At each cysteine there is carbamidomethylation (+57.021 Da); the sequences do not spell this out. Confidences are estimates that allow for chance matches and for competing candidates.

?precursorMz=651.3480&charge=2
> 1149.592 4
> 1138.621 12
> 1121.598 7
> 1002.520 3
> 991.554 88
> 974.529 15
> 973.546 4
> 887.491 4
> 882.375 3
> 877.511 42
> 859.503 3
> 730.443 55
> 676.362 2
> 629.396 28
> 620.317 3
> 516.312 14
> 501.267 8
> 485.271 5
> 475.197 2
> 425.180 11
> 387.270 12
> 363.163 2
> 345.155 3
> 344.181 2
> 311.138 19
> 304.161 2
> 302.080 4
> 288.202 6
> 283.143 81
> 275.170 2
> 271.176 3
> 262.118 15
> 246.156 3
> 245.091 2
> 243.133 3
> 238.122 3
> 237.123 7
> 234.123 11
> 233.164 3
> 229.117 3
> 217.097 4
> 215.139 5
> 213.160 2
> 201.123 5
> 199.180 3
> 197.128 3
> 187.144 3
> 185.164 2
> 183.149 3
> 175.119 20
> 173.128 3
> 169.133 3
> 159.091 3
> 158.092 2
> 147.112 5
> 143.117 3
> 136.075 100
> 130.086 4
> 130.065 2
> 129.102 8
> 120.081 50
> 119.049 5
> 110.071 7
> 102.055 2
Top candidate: YFNFTLEVIR
Est. probability: 0.99
Modified residues: none; Elemental formula: C63H92N14O16; Calculated mass: 1300.6816 Da; Matched intensity: 85%; Backbone bonds with an ion: 9 of 9; Observed mass: 1300.681 Da
Explained peaks: 175.12 y1, 288.20 y2, 387.27 y3, 516.31 y4, 629.40 y5, 730.44 y6, 877.51 y7, 991.55 y8, 1138.62 y9, 311.14 b2, 425.18 b3, 158.09 y1-NH3, 271.18 y2-NH3, 859.50 y7-H2O, 973.55 y8-H2O, 974.53 y8-NH3, 1121.60 y9-NH3, 283.14 a2, 185.16 internal-VI-CO, 187.14 internal-TL-CO, 197.13 internal-TL-H2O, 201.12 internal-EV-CO, 213.16 internal-VI, 215.14 internal-TL, 229.12 internal-EV, 234.12 internal-FN-CO, 243.13 internal-LE, 262.12 internal-FN, 344.18 internal-TLE, 345.16 internal-NFT-H2O, 363.16 internal-NFT, 102.06 imm(E), 120.08 imm(F), 136.08 imm(Y)

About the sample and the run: Metaproteogenomic study of filamentous chemosynthetic microbial biofilms at a shallow-water CO2/H2S gas vent, comparing a young biofilm (grown 4 days on glass slides) with an established filament community on rocks. One sample of each stage was analysed by label-free metaproteomics, with metagenomes used for protein identification. Conditions of this sample: organism: microbial mat metagenome (Epsilon- and Gammaproteobacteria); material: filamentous microbial biofilm; setting: shallow-water marine gas vent, about 3 m depth; extract: total protein, Laemmli buffer and urea, in-gel trypsin digest; method: label-free nanoLC-MS/MS, C18, Q Exactive HF, data-dependent acquisition. The peptides result from digestion with trypsin.